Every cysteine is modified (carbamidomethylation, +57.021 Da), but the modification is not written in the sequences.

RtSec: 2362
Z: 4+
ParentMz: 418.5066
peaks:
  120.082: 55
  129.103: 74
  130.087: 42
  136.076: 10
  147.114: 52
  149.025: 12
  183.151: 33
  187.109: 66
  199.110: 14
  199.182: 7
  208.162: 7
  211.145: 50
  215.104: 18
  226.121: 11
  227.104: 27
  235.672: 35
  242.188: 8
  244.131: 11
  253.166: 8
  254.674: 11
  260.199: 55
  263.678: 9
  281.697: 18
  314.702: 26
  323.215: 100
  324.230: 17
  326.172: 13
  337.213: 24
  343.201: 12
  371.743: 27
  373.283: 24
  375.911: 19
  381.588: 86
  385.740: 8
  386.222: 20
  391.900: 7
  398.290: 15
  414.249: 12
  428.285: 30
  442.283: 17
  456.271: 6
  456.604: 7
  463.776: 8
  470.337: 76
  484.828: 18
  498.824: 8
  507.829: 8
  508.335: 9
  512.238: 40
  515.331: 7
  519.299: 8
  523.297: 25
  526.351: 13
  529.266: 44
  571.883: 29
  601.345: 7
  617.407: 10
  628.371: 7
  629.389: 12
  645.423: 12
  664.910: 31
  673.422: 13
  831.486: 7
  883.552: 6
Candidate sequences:
1) KDVADIRKQFPLLK (prob. 0.99)
Modifications: none | Calculated monoisotopic mass: 1669.9879 Da | Error: +5.6 ppm | Matched intensity: 68% | Backbone bonds with an ion: 11 of 13 | Protein match: tRNA wybutosine-synthesizing protein 5 (TYW5, A2RUC4) | Position in protein: 116-129 | Taxon: Homo sapiens | Observed mass: 1669.997 Da | Stretches of unproven order: K1-D2, R7-K8
Assignments:
| m/z | ion |
|---|---|
| 120.082 | imm. F |
| 129.103 | y1-H2O |
| 130.087 | y1-NH3 |
| 147.114 | y1 |
| 183.151 | PL-CO internal |
| 187.109 | DV-CO internal |
| 199.110 | b4-NH3++ |
| 211.145 | PL internal |
| 215.104 | DV internal |
| 226.121 | b2-H2O |
| 227.104 | b2-NH3 |
| 235.672 | y4++ |
| 242.188 | y2-H2O |
| 244.131 | b2 |
| 260.199 | y2 |
| 324.230 | PLL internal |
| 326.172 | b3-NH3 |
| 343.201 | b3 |
| 373.283 | y3 |
| 381.588 | y9+++ |
| 398.290 | IRK internal |
| 414.249 | precursor-NH3++++ |
| 463.776 | b8++ |
| 470.337 | y4 |
| 512.238 | b5-NH3 |
| 515.331 | y8++ |
| 519.299 | b9-NH3++ |
| 526.351 | IRKQ internal |
| 529.266 | b5 |
| 571.883 | y9++ |
| 601.345 | b10++ |
| 617.407 | y5 |
| 629.389 | y10++ |
| 664.910 | y11++ |

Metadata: Sample origin: Homo sapiens. Enzyme: trypsin. The experiment used HCD for fragmentation.